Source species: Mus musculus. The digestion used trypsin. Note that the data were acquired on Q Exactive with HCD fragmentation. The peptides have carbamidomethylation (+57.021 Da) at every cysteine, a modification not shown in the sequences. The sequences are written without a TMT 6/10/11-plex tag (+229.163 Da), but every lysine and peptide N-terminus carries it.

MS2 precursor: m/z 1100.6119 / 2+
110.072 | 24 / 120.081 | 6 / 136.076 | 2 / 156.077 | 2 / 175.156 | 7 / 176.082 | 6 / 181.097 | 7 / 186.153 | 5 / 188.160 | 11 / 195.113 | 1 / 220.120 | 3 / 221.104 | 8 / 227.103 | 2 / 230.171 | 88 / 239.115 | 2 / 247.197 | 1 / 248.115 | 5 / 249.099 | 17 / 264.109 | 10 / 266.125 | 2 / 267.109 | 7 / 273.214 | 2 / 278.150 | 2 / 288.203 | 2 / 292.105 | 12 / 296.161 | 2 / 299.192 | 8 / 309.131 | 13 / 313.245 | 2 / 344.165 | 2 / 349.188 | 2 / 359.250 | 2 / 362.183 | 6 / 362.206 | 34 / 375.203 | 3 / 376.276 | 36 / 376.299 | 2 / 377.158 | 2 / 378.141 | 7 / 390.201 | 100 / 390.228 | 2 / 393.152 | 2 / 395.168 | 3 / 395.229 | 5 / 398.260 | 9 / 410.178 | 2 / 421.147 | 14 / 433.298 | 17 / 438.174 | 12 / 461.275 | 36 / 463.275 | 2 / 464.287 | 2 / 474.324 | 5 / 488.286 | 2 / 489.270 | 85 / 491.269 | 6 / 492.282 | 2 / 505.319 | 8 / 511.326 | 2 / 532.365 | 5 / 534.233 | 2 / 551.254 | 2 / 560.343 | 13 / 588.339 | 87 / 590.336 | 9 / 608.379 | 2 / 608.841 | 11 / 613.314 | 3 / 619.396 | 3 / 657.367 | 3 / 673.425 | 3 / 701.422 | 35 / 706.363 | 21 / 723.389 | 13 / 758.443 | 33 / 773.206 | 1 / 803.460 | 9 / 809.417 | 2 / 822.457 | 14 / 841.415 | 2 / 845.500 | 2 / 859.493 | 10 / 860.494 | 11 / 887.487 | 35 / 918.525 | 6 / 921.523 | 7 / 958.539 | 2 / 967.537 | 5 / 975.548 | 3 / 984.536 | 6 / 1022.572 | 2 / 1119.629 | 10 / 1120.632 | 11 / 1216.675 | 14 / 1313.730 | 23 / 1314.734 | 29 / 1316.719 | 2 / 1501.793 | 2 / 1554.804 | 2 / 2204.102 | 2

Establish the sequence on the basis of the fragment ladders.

Precursor m/z = 1100.6119, charge = 2+, neutral mass = 2199.209 Da.

The y series is read from the C-terminus and starts from water plus a proton (19.018):
y1 376.276: +357.258 = K(+229.16)
y2 505.319: +129.043 = E
y? 723.389: +218.070 = a gap (could be A + M(+15.99), or M + S, in either order)
y? 822.457: +99.068 = V
y? 921.523: +99.066 = V
y? 1022.572: +101.049 = T
y? 1119.629: +97.057 = P
y? 1216.675: +97.046 = P
y? 1313.730: +97.055 = P
Taking the last y ion from MH+ leaves 886.49 = residues left unassigned

The b-ion series, read from the N-terminus, with a start of 1.007 (one proton):
b1 390.201: +389.194 = C(+57.02) with the terminal +229.16
b2 489.270: +99.069 = V
b3 588.339: +99.069 = V
b4 701.422: +113.083 = L/I
b5 758.443: +57.021 = G
b6 887.487: +129.044 = E
b7 984.536: +97.049 = P

These singly charged ions give only part of the sequence: CVVLGEPPPTVV[gap 218.070]EK. I and L are not distinguished.

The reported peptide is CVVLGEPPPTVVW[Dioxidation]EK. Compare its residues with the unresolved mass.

Gap 218.070 -> W[Dioxidation] (218.069)
The peptide's calculated mass is 2199.202 Da.

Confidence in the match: 0.90
Identified fragments: {"195.11": "internal PP", "227.10": "internal EP", "230.17": "whole tag", "278.15": "internal PPT-H2O", "296.16": "internal PPT", "359.25": "y1-NH3", "362.21": "a1", "376.28": "y1", "390.20": "b1", "395.23": "internal PPTV", "461.28": "a2", "489.27": "b2", "492.28": "internal PPPTV", "505.32": "y2", "560.34": "a3", "588.34": "b3", "608.84": "y8^2+", "657.37": "y9^2+", "673.43": "a4", "701.42": "b4", "706.36": "y3-NH3", "723.39": "y3", "758.44": "b5", "822.46": "y4", "859.49": "a6", "887.49": "b6", "921.52": "y5", "984.54": "b7", "1022.57": "y6", "1119.63": "y7", "1120.63": "y7 isotope", "1216.68": "y8", "1313.73": "y9", "1314.73": "y9 isotope"}